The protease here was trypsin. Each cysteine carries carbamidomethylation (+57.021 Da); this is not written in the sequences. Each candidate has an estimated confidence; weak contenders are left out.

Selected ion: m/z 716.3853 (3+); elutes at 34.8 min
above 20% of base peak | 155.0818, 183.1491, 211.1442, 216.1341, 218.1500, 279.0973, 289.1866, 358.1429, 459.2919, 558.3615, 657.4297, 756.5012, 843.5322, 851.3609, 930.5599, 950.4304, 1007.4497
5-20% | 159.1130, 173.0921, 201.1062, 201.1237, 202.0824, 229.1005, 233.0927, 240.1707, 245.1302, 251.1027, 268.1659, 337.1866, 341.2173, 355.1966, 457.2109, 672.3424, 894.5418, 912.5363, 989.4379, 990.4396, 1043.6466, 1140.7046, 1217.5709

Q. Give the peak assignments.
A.
  218.1500 y(2)+ +AK
  289.1866 y(3)+ +A
  459.2919 y(5)+ +GL
  558.3615 y(6)+ +V
  657.4297 y(7)+ +V
  756.5012 y(8)+ +V
  843.5322 y(9)+ +S
  930.5599 y(10)+ +S
  1043.6466 y(11)+ +L
  1140.7046 y(12)+ +P
  279.0973 b(2)+ +YD
  851.3609 b(7)+
  950.4304 b(8)+ +V
  1007.4497 b(9)+ +G
  201.1237 y(2)-NH3+
  989.4379 b(9)-H2O+
  251.1027 a(2)+
  155.0818 int(GP)
  183.1491 int(PL-CO)
  201.1062 int(PM-CO)
  211.1442 int(PL)
  216.1341 int(SK)
  229.1005 int(PM)
  268.1659 int(GPL)
  341.2173 int(VGLA)
  355.1966 int(GPLS)
  358.1429 int(PME)
  457.2109 int(PMEV)
  990.4396 b(9)-H2O+ M+1

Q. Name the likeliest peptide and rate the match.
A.
1. YDSKPMEVGPLSSVVVGLAAK (99%)

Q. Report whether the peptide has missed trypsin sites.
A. Count: 0.